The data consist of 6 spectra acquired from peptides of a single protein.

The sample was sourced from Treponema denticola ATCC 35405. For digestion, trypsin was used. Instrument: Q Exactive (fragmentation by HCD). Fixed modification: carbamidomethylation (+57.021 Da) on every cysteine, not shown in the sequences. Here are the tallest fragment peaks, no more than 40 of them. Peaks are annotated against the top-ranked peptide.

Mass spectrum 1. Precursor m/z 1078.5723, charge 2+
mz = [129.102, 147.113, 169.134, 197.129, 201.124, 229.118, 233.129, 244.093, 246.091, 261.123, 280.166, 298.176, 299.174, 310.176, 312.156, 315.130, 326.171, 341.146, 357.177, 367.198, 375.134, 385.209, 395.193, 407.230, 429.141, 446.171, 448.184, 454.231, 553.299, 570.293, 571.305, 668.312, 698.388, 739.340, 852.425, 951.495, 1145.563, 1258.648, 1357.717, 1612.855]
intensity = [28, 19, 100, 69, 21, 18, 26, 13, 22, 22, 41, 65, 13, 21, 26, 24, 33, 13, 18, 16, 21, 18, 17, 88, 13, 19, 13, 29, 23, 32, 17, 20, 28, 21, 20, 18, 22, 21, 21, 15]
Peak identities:
y1 +K 147.113
y2 +Y 310.176
y3 +P 407.230
y4 +Y 570.293
y5 +K 698.388
y9 1145.563
y10 +L 1258.648
y11 +V 1357.717
b2 +ID 229.118
b3 +P 326.171
y1-H2O 129.102
a2 201.124
a3 298.176
internal LAN 299.174
internal DPV 312.156
internal PVTS 385.209
internal ANFD 448.184
ID: IDPVTSSVVLANFDKYPYK
Probability: 0.99

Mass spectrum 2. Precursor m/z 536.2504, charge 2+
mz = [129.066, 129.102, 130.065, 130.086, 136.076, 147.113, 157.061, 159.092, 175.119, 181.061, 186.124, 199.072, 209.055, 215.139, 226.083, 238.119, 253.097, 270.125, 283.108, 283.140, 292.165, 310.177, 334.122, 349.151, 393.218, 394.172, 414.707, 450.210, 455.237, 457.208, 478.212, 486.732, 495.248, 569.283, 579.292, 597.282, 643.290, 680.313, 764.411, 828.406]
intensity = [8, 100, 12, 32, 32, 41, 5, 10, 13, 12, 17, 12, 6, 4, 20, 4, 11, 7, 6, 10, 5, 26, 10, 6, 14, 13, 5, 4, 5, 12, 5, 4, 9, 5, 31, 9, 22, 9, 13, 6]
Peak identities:
y1 +K 147.113
y2 +Y 310.177
y3 +M[Oxidation] 457.208
y4 +W 643.290
y6 +GK 828.406
y6^2 414.707
y1-H2O 129.102
y1-NH3 130.086
y2-H2O 292.165
y4-CH4SO 579.292
y6-CH4SO 764.411
b2-H2O 226.083
b5-H2O 597.282
immonium Y 136.076
immonium W 159.092
ID: ENGKWM[Oxidation]YK
Probability: 0.99

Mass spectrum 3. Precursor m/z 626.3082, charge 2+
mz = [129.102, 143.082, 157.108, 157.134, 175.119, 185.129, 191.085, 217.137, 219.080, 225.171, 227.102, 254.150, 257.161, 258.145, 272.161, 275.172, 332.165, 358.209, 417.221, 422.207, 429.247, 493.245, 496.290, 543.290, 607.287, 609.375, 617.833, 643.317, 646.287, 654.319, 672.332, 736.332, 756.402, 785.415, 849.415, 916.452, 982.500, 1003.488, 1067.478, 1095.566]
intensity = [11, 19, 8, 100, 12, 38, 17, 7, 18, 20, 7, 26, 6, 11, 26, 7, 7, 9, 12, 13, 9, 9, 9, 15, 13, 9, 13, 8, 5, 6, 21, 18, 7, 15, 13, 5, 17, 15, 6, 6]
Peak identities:
y2 +QK 275.172
y3 +M[Oxidation] 422.207
y4 +A 493.245
y5 +N 607.287
y6 +E 736.332
y7 +I 849.415
y9 +SM 1067.478
b2 +AI 185.129
b3 +S 272.161
y1-H2O 129.102
y2-H2O 257.161
y2-NH3 258.145
y3-CH4SO 358.209
y4-CH4SO 429.247
y5-CH4SO 543.290
y6-CH4SO 672.332
y7-CH4SO 785.415
y8-CH4SO 916.452
y9-CH4SO 1003.488
b3-H2O 254.150
a2 157.134
internal SM-CO 191.085
internal SM 219.080
internal ISM 332.165
ID: AISMIENAM[Oxidation]QK
Probability: 0.99

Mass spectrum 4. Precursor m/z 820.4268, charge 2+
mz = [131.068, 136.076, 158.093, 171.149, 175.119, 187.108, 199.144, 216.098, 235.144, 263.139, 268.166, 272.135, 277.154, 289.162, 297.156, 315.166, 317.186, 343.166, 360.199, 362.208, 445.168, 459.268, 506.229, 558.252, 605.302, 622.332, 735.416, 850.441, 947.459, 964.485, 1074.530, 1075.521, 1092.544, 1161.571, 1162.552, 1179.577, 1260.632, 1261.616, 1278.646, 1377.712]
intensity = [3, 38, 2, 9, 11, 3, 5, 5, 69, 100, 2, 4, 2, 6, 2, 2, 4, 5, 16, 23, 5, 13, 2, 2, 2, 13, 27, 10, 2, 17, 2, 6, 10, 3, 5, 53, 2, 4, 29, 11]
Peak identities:
y1 +R 175.119
y2 +N 289.162
y3 +A 360.199
y4 +V 459.268
y5 +Y 622.332
y6 +L 735.416
y7 +D 850.441
y8 +N 964.485
y9 +Q 1092.544
y10 +S 1179.577
y11 +V 1278.646
y12 +V 1377.712
b2 +VY 263.139
b3 +V 362.208
y1-NH3 158.093
y2-NH3 272.135
y5-NH3 605.302
y8-NH3 947.459
y9-H2O 1074.530
y9-NH3 1075.521
y10-H2O 1161.571
y10-NH3 1162.552
y11-H2O 1260.632
y11-NH3 1261.616
a2 235.144
internal VV-CO 171.149
internal VS 187.108
internal VV 199.144
internal SQ 216.098
internal LY 277.154
internal VSQ-H2O 297.156
internal VSQ 315.166
internal SQND 445.168
internal NDLY 506.229
immonium Y 136.076
ID: VYVVSQNDLYVANR
Probability: 0.99

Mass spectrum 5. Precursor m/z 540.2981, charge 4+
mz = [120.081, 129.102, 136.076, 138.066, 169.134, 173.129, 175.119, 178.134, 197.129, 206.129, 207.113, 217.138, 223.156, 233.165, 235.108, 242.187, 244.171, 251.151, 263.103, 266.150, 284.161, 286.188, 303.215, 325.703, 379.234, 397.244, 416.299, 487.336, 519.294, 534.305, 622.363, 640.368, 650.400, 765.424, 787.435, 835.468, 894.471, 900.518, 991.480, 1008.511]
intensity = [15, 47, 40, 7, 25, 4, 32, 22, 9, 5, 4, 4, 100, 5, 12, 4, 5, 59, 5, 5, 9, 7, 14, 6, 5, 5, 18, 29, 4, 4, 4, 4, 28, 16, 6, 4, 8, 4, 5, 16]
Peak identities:
y1 +R 175.119
y2 +K 303.215
y3 +I 416.299
y4 +A 487.336
y4^2 244.171
y5 +Y 650.400
y5^2 325.703
y6 +D 765.424
y7 +E 894.471
y8 +N 1008.511
b2 +HI 251.151
b5 +PVS 534.305
b9^2 519.294
y2-NH3 286.188
y8-NH3 991.480
a2 223.156
internal PV-CO 169.134
internal PV 197.129
internal YA-CO 207.113
internal YA 235.108
internal LK 242.187
internal DF 263.103
internal PVS-H2O 266.150
internal PVS 284.161
internal IPVS 397.244
internal PVSLKD 640.368
immonium F 120.081
immonium Y 136.076
ID: HIPVSLKDFINEDYAIKR
Probability: 0.99

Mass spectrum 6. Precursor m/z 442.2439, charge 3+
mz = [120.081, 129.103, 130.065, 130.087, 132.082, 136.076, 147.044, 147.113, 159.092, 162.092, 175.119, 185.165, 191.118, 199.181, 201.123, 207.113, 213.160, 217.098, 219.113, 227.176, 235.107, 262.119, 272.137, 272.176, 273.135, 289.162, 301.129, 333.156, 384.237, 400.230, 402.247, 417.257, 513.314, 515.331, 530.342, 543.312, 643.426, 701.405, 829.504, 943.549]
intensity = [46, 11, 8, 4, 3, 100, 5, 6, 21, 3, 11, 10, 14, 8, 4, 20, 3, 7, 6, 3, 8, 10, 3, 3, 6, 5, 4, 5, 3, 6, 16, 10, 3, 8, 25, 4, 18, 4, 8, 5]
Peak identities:
y1 +K 147.113
y3 +NR 417.257
y4 +I 530.342
y5 +L 643.426
y6 +W 829.504
y7 +N 943.549
b2 +YA 235.107
y1-H2O 129.103
y1-NH3 130.087
y3-NH3 400.230
y4-NH3 513.314
b2-H2O 217.098
a2 207.113
internal AF-CO 191.118
internal LI-CO 199.181
internal AF 219.113
internal LI 227.176
internal FN 262.119
internal NW-CO 273.135
internal NW 301.129
internal AFN 333.156
internal INR 384.237
immonium F 120.081
immonium Y 136.076
immonium W 159.092
ID: YAFNWLINRK
Probability: 0.99

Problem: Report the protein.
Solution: Lipoprotein, putative (TDE_1072, Q73NT0).

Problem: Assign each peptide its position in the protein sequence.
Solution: YAFNWLINRK (131-140), AISMIENAMQK (186-196), ENGKWMYK (210-217), VYVVSQNDLYVANR (360-373), HIPVSLKDFINEDYAIKR (690-707), IDPVTSSVVLANFDKYPYK (733-751).

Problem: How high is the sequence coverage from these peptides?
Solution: 80 of 871 residues covered (9%).